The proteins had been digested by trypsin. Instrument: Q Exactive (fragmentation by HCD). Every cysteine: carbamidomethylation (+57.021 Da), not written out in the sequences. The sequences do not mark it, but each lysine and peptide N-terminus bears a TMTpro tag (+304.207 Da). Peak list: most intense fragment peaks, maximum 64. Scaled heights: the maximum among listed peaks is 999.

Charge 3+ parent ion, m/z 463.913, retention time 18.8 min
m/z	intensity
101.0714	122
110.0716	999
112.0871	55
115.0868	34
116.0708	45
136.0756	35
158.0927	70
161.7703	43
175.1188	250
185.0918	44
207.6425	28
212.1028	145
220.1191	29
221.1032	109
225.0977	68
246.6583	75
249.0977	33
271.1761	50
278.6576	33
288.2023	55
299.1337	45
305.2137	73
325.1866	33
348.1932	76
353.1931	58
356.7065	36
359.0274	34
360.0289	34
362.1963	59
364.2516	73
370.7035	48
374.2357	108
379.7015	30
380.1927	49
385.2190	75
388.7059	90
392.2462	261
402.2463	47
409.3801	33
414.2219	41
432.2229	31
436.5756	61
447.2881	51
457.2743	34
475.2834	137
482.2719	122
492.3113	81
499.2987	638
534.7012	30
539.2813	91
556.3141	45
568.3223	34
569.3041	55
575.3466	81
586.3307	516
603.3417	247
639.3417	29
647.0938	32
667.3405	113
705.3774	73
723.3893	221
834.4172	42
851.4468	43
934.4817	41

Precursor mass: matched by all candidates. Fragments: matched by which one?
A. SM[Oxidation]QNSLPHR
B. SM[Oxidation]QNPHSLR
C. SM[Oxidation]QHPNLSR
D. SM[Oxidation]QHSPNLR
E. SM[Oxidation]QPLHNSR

Choice D (SM[Oxidation]QHSPNLR).

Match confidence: 99%
Peak labels: 101.0714 -> immonium Q, 110.0716 -> immonium H, 112.0871 -> immonium R-NH3, 158.0927 -> y1-NH3, 175.1188 -> y1, 185.0918 -> internal SP, 212.1028 -> internal PN, 225.0977 -> internal HS, 271.1761 -> y2-NH3, 288.2023 -> y2, 299.1337 -> internal SPN, 305.2137 -> whole tag, 325.1866 -> internal PNL, 353.1931 -> y6-H2O++, 362.1963 -> y6++, 364.2516 -> a1, 385.2190 -> y3-NH3, 392.2462 -> b1, 402.2463 -> y3, 475.2834 -> b2-CH4SO, 482.2719 -> y4-NH3, 499.2987 -> y4, 539.2813 -> b2, 568.3223 -> y5-H2O, 569.3041 -> y5-NH3, 586.3307 -> y5, 603.3417 -> b3-CH4SO, 639.3417 -> a3, 667.3405 -> b3, 705.3774 -> y6-H2O, 723.3893 -> y6, 834.4172 -> y7-NH3, 851.4468 -> y7, 934.4817 -> y8-CH4SO